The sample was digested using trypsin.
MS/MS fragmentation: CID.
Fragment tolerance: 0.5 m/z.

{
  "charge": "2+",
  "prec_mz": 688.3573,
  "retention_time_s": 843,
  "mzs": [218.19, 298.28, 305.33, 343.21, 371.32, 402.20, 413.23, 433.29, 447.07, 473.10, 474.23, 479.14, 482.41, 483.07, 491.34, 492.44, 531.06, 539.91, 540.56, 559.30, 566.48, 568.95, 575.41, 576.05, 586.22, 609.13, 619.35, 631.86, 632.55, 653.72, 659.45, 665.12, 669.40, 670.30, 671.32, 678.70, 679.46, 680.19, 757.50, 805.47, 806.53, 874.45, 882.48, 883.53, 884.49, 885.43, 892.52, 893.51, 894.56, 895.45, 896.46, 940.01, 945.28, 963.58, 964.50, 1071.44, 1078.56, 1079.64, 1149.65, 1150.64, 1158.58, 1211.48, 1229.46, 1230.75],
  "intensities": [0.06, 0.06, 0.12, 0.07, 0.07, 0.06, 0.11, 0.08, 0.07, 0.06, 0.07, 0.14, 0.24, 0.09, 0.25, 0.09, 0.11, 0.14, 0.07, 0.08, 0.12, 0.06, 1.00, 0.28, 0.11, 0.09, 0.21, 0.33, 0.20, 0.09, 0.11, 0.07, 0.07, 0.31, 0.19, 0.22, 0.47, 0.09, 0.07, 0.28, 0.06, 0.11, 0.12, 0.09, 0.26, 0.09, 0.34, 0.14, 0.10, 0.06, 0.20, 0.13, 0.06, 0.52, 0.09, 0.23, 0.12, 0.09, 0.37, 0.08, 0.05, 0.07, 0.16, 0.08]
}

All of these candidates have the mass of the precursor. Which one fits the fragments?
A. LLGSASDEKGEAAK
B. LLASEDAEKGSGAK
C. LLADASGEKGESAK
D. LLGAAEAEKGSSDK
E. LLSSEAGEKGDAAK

Final answer: C, LLADASGEKGESAK. The counts of b and y ions that match are 7 for A, 10 for B, 21 for C, 5 for D and 6 for E.

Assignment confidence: secure
Assigned peaks: 218.19 [y2], 298.28 [b3], 305.33 [y3], 413.23 [b4], 447.07 [y9++], 474.23 [y5-NH3], 482.41 [y10++], 491.34 [y5], 492.44 [y5 M+1], 539.91 [y11++], 566.48 [y12-H2O++], 575.41 [y12++], 619.35 [y6], 631.86 [y13++], 679.46 [parent-H2O++], 757.50 [b8], 805.47 [y8], 806.53 [y8 M+1], 874.45 [y9-H2O], 892.52 [y9], 893.51 [y9 M+1], 963.58 [y10], 964.50 [y10 M+1], 1078.56 [y11], 1079.64 [y11 M+1], 1149.65 [y12], 1150.64 [y12 M+1], 1158.58 [b12]